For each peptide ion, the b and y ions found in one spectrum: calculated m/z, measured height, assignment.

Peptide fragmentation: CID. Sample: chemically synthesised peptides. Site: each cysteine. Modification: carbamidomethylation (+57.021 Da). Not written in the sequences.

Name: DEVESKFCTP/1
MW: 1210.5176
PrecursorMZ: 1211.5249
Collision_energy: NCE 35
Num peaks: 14
344.145 1 b3
377.149 1 y3
473.188 3 b4
524.217 1 y4
560.220 5 b5
652.312 5 y5
688.315 5 b6
739.344 7 y6
835.383 22 b7
868.387 3 y7
967.455 6 y8
995.414 19 b8
1096.462 100 b9
1096.498 100 y9

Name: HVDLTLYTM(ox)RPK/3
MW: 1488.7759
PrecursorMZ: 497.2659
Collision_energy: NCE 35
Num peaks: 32
147.113 1 y1
233.126 1 b4^2
237.135 29 b2
244.166 9 y2
283.650 5 b5^2
324.679 22 y5^2
340.192 1 b6^2
352.162 8 b3
400.267 12 y3
406.210 62 y6^2
421.724 9 b7^2
462.752 21 y7^2
465.246 16 b4
472.248 15 b8^2
513.276 4 y8^2
545.766 1 b9^2
547.302 30 y4
566.293 45 b5
569.818 22 y9^2
623.816 28 b10^2
627.332 71 y10^2
648.350 85 y5
672.342 7 b11^2
676.866 94 y11^2
679.377 100 b6
811.413 46 y6
842.441 19 b7
924.497 5 y7
943.488 1 b8
1025.545 1 y8
1090.524 1 b9
1138.629 1 y9

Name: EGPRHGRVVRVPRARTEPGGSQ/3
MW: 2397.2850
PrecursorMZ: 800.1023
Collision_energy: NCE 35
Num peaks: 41
234.108 1 y2
348.151 1 y4
395.707 4 b7^2
416.201 1 y8^2
440.225 17 b4
445.204 100 y5
445.241 100 b8^2
494.775 2 b9^2
572.826 10 b10^2
574.247 21 y6
577.284 4 b5
578.297 9 y11^2
622.360 9 b11^2
627.831 6 y12^2
634.306 18 b6
670.887 5 b12^2
675.294 3 y7
705.882 23 y13^2
748.937 27 b13^2
755.416 26 y14^2
784.456 93 b14^2
790.407 43 b7
831.396 11 y8
862.506 76 b15^2
883.001 27 y16^2
889.475 5 b8
902.433 21 y9
911.511 11 y17^2
913.030 9 b16^2
977.551 25 b17^2
980.041 63 y18^2
988.544 4 b9
1054.589 2 b19^2
1058.534 1 y10
1106.618 2 y20^2
1126.615 2 b21^2
1144.645 1 b10
1155.587 14 y11
1243.713 2 b11
1254.655 10 y12
1410.756 2 y13

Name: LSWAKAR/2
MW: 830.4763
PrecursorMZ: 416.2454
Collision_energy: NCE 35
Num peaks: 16
175.119 3 y1
201.123 8 b2
223.148 1 y4^2
246.156 9 y2
293.671 2 b5^2
316.187 100 y5^2
329.190 1 b6^2
359.703 65 y6^2
374.251 18 y3
387.203 2 b3
445.288 36 y4
458.240 5 b4
586.335 1 b5
631.367 35 y5
657.372 2 b6
718.399 9 y6

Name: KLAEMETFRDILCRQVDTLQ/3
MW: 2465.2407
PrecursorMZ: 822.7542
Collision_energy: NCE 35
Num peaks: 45
242.186 1 b2
260.160 3 y2
287.157 1 b5^2
313.223 1 b3
361.208 1 y3
402.202 1 b7^2
430.235 1 y7^2
442.266 2 b4
476.235 1 y4
510.251 1 y8^2
553.787 2 b9^2
566.793 1 y9^2
573.307 5 b5
575.304 2 y5
611.300 10 b10^2
623.335 1 y10^2
667.842 4 b11^2
702.349 7 b6
703.362 13 y6
724.384 7 b12^2
758.899 4 y12^2
803.397 5 b7
804.400 32 b13^2
832.433 2 y13^2
859.463 2 y7
882.957 10 y14^2
946.479 5 b15^2
947.478 13 y15^2
950.465 2 b8
996.014 15 b16^2
1019.494 3 y8
1053.527 45 b17^2
1077.520 19 y17^2
1104.051 30 b18^2
1106.566 5 b9
1113.038 100 y18^2
1132.578 5 y9
1221.593 1 b10
1245.662 4 y10
1334.677 1 b11
1360.689 1 y11
1447.761 1 b12
1516.790 1 y12
1607.792 1 b13
1764.906 1 y14

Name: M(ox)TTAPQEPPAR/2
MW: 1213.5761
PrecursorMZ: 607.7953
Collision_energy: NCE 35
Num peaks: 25
175.119 1 y1
246.156 1 y2
249.090 12 b2
285.156 1 y5^2
343.209 1 y3
349.185 1 y6^2
350.138 4 b3
397.711 5 y7^2
421.175 21 b4
433.230 1 y8^2
440.262 68 y4
483.754 3 y9^2
518.228 1 b5
534.278 2 y10^2
569.304 6 y5
646.286 2 b6
697.363 2 y6
775.329 39 b7
794.416 100 y7
865.453 21 y8
872.382 1 b8
966.500 16 y9
969.435 1 b9
1040.472 4 b10
1067.548 1 y10